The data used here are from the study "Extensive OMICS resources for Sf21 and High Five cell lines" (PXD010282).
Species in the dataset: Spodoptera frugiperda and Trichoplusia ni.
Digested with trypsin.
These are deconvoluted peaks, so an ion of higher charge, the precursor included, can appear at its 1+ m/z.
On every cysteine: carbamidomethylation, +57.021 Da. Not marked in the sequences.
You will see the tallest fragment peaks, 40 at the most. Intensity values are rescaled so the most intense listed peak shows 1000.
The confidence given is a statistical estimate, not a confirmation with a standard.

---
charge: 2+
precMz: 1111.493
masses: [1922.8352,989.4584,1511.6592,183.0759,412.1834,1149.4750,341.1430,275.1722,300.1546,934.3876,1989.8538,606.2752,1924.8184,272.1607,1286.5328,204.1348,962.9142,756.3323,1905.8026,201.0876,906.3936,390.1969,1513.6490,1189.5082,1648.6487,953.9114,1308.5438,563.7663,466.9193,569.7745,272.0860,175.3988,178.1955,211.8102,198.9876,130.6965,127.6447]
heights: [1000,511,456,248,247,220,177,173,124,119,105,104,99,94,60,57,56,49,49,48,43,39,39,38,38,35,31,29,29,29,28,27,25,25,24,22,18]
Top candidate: [+42.0106]-SAVPENAPQHCPGTQSEDAGK, probability 99%
Modified residues: acetylation on the N-terminus | Molecular formula: C90H140N28O36S | Calculated monoisotopic mass: 2220.9706 Da | Explained intensity: 71% | Bonds covered: 8 of 20 | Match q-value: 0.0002 | Source protein: Cytosolic Fe-S cluster assembly factor NUBP1 homolog (LOC113498104, A0A7E5VZS9) | Position in protein: 2-22
Ions assigned: b2-H2O (183.0759), b2 (201.0876), y2 (204.1348), a3 (272.1607), y3 (275.1722), b3 (300.1546), y4 (390.1969), PENA internal (412.1834), y6 (606.2752), y14^2 (756.3323), y10 (989.4584), y14 (1511.6592), y18-NH3 (1905.8026), y18 (1922.8352)